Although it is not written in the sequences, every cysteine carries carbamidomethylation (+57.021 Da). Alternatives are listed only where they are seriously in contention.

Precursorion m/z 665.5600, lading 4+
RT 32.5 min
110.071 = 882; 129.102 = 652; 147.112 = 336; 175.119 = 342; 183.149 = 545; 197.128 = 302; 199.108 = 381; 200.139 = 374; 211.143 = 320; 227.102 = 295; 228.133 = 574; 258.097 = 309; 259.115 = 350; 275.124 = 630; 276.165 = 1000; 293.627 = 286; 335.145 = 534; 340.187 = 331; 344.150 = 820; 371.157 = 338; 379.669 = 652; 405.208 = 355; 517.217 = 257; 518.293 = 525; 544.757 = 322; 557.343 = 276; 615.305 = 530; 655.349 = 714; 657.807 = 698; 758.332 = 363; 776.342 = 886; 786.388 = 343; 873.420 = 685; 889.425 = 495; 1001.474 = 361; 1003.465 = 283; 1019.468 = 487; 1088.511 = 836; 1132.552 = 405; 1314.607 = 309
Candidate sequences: {"HHNQSTAINLNN[Deamidated]PESQSMHLETR": "60%", "HHNQSTAINLN[Deamidated]NPESQSMHLETR": "35%"}
Taxon: Homo sapiens
Identified fragments, assuming the first: y2 276.165, b7 776.342, immonium H 110.071, y9 1088.511, b6-H2O 2+ 344.150, y5 655.349, y11 2+ 657.807, y7 873.420, b7-H2O 2+ 379.669, b2 275.124, internal IN 228.133, y4 518.293, b8 889.425, internal PE-CO 199.108, internal IN-CO 200.139, b7-H2O 758.332, y8 1001.474, y3 405.208, b4 2+ 259.115, y6 786.388, y1 175.119, b3-H2O 371.157, y9 2+ 544.757, y11 1314.607, internal PE 227.102, b5-H2O 2+ 293.627, b9 1003.465

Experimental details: The biological material was derived from Homo sapiens. Sample details: strain: HUVEC (primary human umbilical vein endothelial cells); material: endothelial cells; treatment: interleukin 1-beta; extract: nuclear protein fraction; method: label-free DDA, Q Exactive. Proteins were cut into peptides with trypsin. The fragmentation method was HCD.